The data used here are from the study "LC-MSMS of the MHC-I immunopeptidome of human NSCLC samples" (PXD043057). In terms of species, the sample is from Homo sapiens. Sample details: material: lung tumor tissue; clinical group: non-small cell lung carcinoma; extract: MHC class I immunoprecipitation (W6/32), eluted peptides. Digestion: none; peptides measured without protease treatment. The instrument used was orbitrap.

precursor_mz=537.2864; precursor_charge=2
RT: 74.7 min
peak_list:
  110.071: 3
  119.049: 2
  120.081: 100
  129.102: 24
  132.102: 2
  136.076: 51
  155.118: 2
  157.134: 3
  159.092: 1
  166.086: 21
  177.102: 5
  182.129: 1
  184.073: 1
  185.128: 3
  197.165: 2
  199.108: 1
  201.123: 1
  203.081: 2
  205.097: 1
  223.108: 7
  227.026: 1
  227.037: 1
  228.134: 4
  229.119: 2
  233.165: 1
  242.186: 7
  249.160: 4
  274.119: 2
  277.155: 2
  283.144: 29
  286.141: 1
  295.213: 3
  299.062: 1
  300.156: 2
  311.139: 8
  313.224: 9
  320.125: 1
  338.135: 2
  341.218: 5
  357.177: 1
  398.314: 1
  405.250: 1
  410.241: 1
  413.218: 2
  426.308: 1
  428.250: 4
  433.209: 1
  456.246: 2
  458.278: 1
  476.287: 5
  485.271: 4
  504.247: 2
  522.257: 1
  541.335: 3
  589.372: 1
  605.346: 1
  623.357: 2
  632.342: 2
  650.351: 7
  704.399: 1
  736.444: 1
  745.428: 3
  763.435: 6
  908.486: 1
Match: FYLKALDGF - 0.99
Molecular formula: C54H76N10O13
Calculated mass: 1072.5593 Da
Error: -1.0 ppm
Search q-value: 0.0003
From protein: Hypoxia-inducible factor 1-alpha (HIF1A, Q16665)
Position in protein: 91-99
Observed mass: 1072.558 Da
Identified fragments: 120.08 immonium F; 136.08 immonium Y; 157.13 int. AL-CO; 166.09 y1; 185.13 int. AL; 201.12 int. LD-CO; 205.10 y2-H2O; 223.11 y2; 229.12 int. LD; 242.19 int. LK; 249.16 int. YL-CO; 277.16 int. YL; 283.14 a2; 286.14 int. LDG; 300.16 int. ALD; 311.14 b2; 313.22 int. LKA; 320.13 y3-H2O; 338.14 y3; 357.18 int. ALDG; 405.25 int. YLK; 426.31 int. LKAL; 428.25 int. KALD; 433.21 y4-H2O; 476.29 int. YLKA; 504.25 y5-H2O; 522.26 y5; 605.35 b5-H2O; 623.36 b5; 632.34 y6-H2O; 650.35 y6; 736.44 b6; 745.43 y7-H2O; 763.44 y7; 908.49 b8